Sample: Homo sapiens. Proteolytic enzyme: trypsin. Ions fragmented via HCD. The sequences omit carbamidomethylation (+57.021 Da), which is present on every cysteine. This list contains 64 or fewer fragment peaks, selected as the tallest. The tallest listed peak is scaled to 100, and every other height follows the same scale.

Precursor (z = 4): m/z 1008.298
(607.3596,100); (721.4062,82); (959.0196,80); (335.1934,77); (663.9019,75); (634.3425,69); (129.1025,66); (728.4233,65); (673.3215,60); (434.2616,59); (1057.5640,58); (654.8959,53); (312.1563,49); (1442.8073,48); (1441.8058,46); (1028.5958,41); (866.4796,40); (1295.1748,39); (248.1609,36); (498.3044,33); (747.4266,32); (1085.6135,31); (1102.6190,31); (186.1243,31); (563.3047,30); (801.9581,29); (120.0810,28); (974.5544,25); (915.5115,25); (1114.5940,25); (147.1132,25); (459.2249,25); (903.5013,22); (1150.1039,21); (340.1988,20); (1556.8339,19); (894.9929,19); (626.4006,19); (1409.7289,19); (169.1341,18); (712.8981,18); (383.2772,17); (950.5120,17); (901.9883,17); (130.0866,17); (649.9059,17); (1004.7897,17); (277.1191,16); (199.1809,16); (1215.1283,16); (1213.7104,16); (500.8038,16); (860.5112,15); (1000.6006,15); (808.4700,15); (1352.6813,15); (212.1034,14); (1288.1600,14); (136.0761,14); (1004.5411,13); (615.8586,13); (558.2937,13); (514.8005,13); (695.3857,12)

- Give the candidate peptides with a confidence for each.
  IIRDKGTMLGKIEFEGQPVDFVDPNKQNLIAEVSTK, almost certain, 99%

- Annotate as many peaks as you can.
  immonium F 120.0810
y1-H2O 129.1025
y1-NH3 130.0866
y1 147.1132
internal-KG 186.1243
a2 199.1809
internal-PN 212.1034
y2 248.1609
internal-EF 277.1191
internal-PVD 312.1563
y3 335.1934
internal-PNK 340.1988
b3 383.2772
y4 434.2616
internal-PVDF 459.2249
b4 498.3044
b9++ 514.8005
internal-PVDFV 558.2937
y5 563.3047
b11++ 607.3596
y11++ 615.8586
b5 626.4006
y6 634.3425
b12-H2O++ 654.8959
b12++ 663.9019
internal-PVDFVD 673.3215
internal-PNKQNL 695.3857
y13-NH3++ 712.8981
y13++ 721.4062
b13++ 728.4233
y7 747.4266
b14++ 801.9581
y8 860.5112
b15++ 866.4796
b16++ 894.9929
y16++ 901.9883
b8 915.5115
b17-NH3++ 950.5120
b17++ 959.0196
y9 974.5544
a9 1000.6006
b9 1028.5958
y19++ 1057.5640
b10 1085.6135
y10 1102.6190
b20++ 1114.5940
y21++ 1150.1039
b11 1213.7104
y23++ 1288.1600
b23++ 1295.1748
y24++ 1352.6813
y13 1441.8058
y13 isotope 1442.8073
y14 1556.8339

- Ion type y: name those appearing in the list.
  y1, y2, y3, y4, y5, y6, y7, y8, y9, y10, y11, y13, y14, y16, y19, y21, y23 and y24.

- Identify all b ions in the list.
  b3, b4, b5, b8, b9, b10, b11, b12, b13, b14, b15, b16, b17, b20 and b23.

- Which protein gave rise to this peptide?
  Carbamoyl-phosphate synthase [ammonia], mitochondrial (CPS1, P31327), residues 172 to 207.

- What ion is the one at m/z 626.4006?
  You are looking at b5 at m/z 626.4006, which corresponds to the first 5 residues (IIRDK), charge 1+.